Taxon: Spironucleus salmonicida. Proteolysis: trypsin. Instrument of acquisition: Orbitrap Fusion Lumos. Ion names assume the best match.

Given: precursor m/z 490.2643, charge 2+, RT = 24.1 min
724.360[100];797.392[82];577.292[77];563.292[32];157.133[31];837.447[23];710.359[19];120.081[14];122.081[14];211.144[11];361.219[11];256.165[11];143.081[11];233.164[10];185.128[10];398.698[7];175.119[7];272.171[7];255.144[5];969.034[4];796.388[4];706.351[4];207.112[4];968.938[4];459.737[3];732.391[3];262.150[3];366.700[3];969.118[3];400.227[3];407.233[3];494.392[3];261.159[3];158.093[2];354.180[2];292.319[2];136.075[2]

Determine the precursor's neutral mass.
First m/z − 1.00728, then × 2: 978.514 Da.

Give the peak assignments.
y1 +R 175.119, y2 +S 262.150, y3 +V 361.219, y5 +SE 577.292, y6 +F 724.360, y7 +L 837.447, b2 +AA 143.081, b3 +L 256.165, y1-NH3 158.093, y6-H2O 706.351, int AL-CO 157.133, int AL 185.128, int LF-CO 233.164, int LF 261.159, imm(F) 120.081

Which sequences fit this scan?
{"AALFSEVSR": "99%"}